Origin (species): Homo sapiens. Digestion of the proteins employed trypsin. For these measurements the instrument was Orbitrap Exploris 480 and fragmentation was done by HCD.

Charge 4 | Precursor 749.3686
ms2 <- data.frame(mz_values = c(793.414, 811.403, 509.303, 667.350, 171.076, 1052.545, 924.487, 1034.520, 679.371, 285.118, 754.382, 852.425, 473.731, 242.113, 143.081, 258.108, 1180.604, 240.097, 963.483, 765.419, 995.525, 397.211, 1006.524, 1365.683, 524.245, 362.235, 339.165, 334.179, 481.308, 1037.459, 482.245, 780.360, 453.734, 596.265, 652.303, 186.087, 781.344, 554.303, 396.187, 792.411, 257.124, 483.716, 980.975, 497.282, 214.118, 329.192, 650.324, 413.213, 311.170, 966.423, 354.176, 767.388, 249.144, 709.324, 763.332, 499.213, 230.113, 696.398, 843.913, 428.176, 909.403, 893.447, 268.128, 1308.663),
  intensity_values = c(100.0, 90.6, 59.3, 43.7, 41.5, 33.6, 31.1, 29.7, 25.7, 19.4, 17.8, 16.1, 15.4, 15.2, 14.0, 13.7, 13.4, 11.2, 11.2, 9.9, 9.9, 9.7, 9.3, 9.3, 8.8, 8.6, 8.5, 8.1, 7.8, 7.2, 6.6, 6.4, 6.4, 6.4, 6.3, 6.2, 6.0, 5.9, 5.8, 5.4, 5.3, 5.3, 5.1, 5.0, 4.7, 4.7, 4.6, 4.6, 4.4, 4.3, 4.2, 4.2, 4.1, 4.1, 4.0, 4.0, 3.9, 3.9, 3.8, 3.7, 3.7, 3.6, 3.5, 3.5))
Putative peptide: [TMTpro]-GFP[Oxidation]GNP[Oxidation]GAP[Oxidation]GSP[Oxidation]GPAGQQGAIGSP[Oxidation]GPAGPR
How sure: more likely than not, 70%
Neutral mass: 2993.445 Da
Peaks accounted for: 793.414 (b5) | 811.403 (y9) | 509.303 (b2) | 667.350 (y7) | 171.076 (internal-P[Oxidation]G) | 1052.545 (y12) | 924.487 (y10) | 1034.520 (b8) | 679.371 (b4) | 285.118 (internal-P[Oxidation]GN) | 754.382 (y8) | 852.425 (y19 2+) | 242.113 (internal-P[Oxidation]GA) | 143.081 (internal-P[Oxidation]G-CO) | 258.108 (internal-P[Oxidation]GS) | 1180.604 (y13) | 240.097 (internal-P[Oxidation]GS-H2O) | 963.483 (b7) | 765.419 (a5) | 995.525 (y11) | 1006.524 (a8) | 1365.683 (y15) | 524.245 (internal-P[Oxidation]GPAGQ) | 362.235 (b1) | 339.165 (internal-P[Oxidation]GPA) | 334.179 (y7 2+) | 481.308 (a2) | 186.087 (internal-GQ) | 554.303 (y6) | 396.187 (internal-P[Oxidation]GPAG) | 257.124 (internal-QQ) | 980.975 (y22 2+) | 497.282 (y5) | 329.192 (y3) | 650.324 (y7-NH3) | 354.176 (internal-PAGQ) | 767.388 (y17 2+) | 249.144 (y5 2+) | 499.213 (internal-P[Oxidation]GAP[Oxidation]GS) | 843.913 (y19-NH3 2+) | 428.176 (internal-P[Oxidation]GSP[Oxidation]G) | 268.128 (internal-P[Oxidation]GP) | 1308.663 (y14)